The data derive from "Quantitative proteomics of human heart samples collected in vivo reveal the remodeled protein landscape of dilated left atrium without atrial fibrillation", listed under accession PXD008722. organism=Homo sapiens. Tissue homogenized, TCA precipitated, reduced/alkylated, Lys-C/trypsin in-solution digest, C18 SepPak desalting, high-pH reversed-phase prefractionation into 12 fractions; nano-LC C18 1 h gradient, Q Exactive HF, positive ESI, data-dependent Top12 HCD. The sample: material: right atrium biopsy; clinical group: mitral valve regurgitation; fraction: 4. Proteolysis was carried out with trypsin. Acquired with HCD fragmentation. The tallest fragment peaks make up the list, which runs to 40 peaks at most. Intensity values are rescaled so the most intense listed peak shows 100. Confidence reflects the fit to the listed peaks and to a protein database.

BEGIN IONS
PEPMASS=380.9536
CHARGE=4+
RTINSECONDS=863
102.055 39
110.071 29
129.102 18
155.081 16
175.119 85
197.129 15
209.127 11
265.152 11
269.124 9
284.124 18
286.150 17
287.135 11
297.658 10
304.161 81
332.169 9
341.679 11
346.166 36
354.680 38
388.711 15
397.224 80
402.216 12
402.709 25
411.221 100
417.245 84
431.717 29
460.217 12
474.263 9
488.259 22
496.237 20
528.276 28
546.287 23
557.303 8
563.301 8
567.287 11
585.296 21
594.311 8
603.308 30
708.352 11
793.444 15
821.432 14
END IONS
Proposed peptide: GRKDHNIPGELER, 99%
Elemental formula: C63H105N23O21
Precursor mass error: -0.2 ppm
Intensity explained: 76%
Bonds covered: 8 of 12
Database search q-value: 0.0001
Measured neutral mass: 1519.785 Da
Fragment ions:
ion	m/z
b7++	411.221
y1	175.119
y3	417.245
y2	304.161
imm(E)	102.055
b6++	354.680
b6-NH3++	346.166
y5	603.308
imm(H)	110.071
y4-H2O	528.276
b7-NH3++	402.709
y4	546.287
b9++	488.259
y5-H2O	585.296
int. PGE	284.124
y2-H2O	286.150
int. PG	155.081
a7	793.444
b7	821.432
b7-H2O++	402.216
b6	708.352
y2-NH3	287.135
y6-H2O++	341.679
y3++	209.127
b5++	297.658
b5	594.311